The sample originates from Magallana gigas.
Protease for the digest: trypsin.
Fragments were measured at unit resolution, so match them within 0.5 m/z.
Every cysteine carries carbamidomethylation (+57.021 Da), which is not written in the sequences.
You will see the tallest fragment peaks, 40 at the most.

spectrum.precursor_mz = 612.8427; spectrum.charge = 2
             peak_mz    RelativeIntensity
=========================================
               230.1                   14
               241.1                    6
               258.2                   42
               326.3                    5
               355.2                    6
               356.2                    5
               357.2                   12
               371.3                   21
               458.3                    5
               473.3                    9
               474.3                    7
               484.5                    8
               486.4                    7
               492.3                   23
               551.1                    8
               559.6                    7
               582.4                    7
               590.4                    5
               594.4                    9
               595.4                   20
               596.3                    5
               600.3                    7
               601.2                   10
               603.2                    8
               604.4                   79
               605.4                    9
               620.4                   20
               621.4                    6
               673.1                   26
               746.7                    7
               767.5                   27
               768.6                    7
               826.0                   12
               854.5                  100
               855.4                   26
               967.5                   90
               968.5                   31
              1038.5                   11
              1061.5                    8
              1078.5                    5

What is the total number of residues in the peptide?
Peptide length = 10 residues.

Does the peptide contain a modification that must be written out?
No, there is none to report.

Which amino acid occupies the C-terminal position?
The residue is lysine (K).

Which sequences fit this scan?
WAISFFNLVK (prob. 0.99)

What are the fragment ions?
  230.1 a(2)
  241.1 b(2)-NH3
  258.2 b(2)
  371.3 b(3)
  458.3 b(4)
  473.3 y(4)
  484.5 y(8)^2+
  620.4 y(5)
  621.4 y(5) 13C
  767.5 y(6)
  768.6 y(6) 13C
  854.5 y(7)
  855.4 y(7) 13C
  967.5 y(8)
  968.5 y(8) 13C
  1038.5 y(9)
  1061.5 b(9)-NH3
  1078.5 b(9)

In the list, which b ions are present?
b2, b3, b4 and b9.

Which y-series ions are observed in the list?
y4, y5, y6, y7, y8 and y9.